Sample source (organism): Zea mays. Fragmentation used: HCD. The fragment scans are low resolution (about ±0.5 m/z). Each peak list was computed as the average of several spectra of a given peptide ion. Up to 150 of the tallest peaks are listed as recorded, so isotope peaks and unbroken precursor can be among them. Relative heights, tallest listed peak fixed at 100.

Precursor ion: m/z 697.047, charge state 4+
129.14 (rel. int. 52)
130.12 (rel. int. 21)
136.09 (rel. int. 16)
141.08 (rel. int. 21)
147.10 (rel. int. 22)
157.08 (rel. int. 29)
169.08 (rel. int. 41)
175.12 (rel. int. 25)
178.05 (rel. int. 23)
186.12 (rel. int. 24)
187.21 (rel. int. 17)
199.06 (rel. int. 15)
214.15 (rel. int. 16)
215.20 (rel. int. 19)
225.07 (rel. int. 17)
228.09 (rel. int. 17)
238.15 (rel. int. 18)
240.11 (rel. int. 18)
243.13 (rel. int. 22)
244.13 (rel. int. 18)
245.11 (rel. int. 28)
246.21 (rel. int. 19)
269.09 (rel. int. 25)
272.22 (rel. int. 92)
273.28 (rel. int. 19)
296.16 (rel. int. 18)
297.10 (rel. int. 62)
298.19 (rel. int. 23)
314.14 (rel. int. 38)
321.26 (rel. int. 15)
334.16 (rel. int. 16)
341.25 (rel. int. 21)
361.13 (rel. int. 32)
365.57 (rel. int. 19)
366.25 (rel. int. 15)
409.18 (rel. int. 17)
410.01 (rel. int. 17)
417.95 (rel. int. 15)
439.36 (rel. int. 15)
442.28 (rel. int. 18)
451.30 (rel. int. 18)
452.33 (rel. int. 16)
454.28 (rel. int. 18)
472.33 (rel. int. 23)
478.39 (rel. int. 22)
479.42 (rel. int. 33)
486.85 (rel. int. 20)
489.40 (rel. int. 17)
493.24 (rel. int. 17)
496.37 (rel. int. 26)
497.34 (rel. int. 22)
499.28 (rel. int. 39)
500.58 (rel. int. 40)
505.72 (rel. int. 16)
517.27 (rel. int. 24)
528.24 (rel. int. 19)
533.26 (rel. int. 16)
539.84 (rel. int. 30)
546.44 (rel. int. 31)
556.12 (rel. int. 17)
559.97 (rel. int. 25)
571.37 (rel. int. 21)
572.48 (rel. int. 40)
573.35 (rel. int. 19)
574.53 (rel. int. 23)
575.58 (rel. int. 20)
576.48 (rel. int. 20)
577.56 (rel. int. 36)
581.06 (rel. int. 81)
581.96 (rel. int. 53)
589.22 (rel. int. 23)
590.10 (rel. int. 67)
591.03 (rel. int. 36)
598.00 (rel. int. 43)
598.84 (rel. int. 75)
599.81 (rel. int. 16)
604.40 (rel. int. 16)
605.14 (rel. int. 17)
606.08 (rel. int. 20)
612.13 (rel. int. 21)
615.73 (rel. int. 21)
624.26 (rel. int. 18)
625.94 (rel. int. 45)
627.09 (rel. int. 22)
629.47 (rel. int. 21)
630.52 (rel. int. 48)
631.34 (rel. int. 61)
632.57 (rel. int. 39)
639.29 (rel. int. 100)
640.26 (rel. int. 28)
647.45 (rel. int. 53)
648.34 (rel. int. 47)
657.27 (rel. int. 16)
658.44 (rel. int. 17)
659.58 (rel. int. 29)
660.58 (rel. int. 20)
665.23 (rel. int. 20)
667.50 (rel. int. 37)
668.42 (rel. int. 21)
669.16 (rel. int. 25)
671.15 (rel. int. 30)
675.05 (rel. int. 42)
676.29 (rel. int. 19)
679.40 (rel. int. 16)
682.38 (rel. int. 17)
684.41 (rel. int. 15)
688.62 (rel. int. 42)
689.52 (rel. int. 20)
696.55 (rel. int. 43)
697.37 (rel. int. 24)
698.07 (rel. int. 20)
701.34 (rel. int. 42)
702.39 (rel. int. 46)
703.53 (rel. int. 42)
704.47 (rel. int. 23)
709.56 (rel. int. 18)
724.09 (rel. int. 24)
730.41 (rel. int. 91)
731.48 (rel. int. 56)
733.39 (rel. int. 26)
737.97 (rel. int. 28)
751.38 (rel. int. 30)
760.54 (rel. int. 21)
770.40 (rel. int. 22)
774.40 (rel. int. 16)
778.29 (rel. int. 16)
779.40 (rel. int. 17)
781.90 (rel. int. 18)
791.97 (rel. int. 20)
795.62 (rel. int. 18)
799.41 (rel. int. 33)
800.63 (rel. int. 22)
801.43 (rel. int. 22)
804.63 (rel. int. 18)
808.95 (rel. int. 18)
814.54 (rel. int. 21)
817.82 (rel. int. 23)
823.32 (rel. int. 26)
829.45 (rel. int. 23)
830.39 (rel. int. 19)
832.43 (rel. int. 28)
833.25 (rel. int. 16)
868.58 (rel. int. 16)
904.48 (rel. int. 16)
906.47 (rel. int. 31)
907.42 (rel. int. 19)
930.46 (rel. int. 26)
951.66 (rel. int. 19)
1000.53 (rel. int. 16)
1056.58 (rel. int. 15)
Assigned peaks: 639.29 (y5) | 272.22 (y2) | 730.41 (b7) | 631.34 (b6) | 731.48 (b7 13C) | 129.14 (a1) | 640.26 (y5 13C) | 832.43 (y8-H3PO4) | 930.46 (y8) | 175.12 (y1) | 829.45 (b8) | 341.25 (y3-H3PO4) | 454.28 (y4-H3PO4) | 228.09 (b2) | 833.25 (y8-H3PO4 13C) | 1000.53 (b11) | 1056.58 (y10-H3PO4)
Candidate: RAC[+57.0215]SVGVVGGGAAAGS[+79.9663]PPGS[+79.9663]PGHSLS[+79.9663]PR
Match confidence: 0.90
Competing matches: RAC[+57.0215]SVGVVGGGAAAGS[+79.9663]PPGS[+79.9663]PGHS[+79.9663]LSPR (0.10)
Mods: carbamidomethylation on C3, phosphorylation on S16, phosphorylation on S20 and phosphorylation on S26; Chemical formula: C105H176N37O44P3S; Monoisotopic mass: 2784.1605 Da; Explained intensity: 17%; Backbone bonds with an ion: 9 of 27